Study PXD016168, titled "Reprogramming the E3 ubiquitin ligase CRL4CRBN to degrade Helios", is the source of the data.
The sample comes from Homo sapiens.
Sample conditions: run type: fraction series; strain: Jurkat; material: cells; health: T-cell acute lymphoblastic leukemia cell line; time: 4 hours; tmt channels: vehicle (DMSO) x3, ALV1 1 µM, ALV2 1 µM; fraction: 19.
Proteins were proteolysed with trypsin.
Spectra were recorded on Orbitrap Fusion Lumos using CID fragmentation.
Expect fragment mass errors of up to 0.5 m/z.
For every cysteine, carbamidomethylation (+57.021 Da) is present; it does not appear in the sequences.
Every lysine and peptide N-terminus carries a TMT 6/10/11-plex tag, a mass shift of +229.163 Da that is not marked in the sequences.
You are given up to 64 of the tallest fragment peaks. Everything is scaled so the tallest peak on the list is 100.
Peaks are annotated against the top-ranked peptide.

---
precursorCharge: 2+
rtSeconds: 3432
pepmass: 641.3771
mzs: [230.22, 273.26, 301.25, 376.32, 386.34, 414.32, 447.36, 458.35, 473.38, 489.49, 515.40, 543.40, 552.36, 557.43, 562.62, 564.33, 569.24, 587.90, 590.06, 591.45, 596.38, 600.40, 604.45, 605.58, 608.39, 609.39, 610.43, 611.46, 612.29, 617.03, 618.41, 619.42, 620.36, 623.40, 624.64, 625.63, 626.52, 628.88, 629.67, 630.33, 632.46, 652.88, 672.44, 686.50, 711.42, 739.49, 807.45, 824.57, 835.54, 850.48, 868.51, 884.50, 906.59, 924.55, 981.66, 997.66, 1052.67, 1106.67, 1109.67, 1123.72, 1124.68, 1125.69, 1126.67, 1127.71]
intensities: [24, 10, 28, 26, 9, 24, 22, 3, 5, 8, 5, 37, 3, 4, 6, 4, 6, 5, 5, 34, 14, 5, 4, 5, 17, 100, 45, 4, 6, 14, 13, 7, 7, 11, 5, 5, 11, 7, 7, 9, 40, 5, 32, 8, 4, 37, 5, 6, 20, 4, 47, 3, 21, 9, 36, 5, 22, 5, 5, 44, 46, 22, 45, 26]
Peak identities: 376.32 = y1; 447.36 = y2; 739.49 = y4; 868.51 = y5; 981.66 = y6; 301.25 = b1; 414.32 = b2; 543.40 = b3; 672.44 = b4; 835.54 = b5; 906.59 = b6; 850.48 = y5-H2O; 273.26 = a1; 386.34 = a2; 515.40 = a3; 807.45 = a5; 632.46 = precursor-H2O^2
Peptide call: AIEEYAK (0.99)
Modified residues: only the fixed ones
Cleavages seen: 6 of 6
Taxon: Homo sapiens
Residues the ladder does not order: none